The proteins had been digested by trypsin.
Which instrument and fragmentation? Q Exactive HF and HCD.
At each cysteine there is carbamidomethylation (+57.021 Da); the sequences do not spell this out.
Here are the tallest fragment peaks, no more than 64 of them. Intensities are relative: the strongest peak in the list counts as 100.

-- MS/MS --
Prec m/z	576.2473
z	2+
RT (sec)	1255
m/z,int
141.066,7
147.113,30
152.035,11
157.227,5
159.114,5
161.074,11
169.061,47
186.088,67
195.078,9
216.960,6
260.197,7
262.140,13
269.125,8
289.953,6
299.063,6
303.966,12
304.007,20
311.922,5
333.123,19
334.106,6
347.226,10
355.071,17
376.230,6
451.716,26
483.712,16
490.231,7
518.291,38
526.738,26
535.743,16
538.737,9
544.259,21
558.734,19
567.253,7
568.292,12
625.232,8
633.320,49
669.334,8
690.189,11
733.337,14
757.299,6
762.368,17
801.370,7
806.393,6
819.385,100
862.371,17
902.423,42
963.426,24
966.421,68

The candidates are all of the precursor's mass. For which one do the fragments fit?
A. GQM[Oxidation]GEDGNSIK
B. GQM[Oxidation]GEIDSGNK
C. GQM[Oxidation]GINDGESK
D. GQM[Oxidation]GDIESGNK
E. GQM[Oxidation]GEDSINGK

The answer is GQM[Oxidation]GEDGNSIK, option A. b and y ions matched: 11 for A, 8 for B, 7 for C, 7 for D and 9 for E.

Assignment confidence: strong, 90%
Ions assigned: 147.113 = y1, 169.061 = b2-NH3, 186.088 = b2, 260.197 = y2, 269.125 = b3-CH4SO, 333.123 = b3, 334.106 = internal M[Oxidation]GE, 347.226 = y3, 451.716 = y9-CH4SO++, 483.712 = y9++, 518.291 = y5, 538.737 = y10-H2O++, 567.253 = prec-H2O++, 633.320 = y6, 762.368 = y7, 801.370 = y8-H2O, 819.385 = y8, 902.423 = y9-CH4SO, 966.421 = y9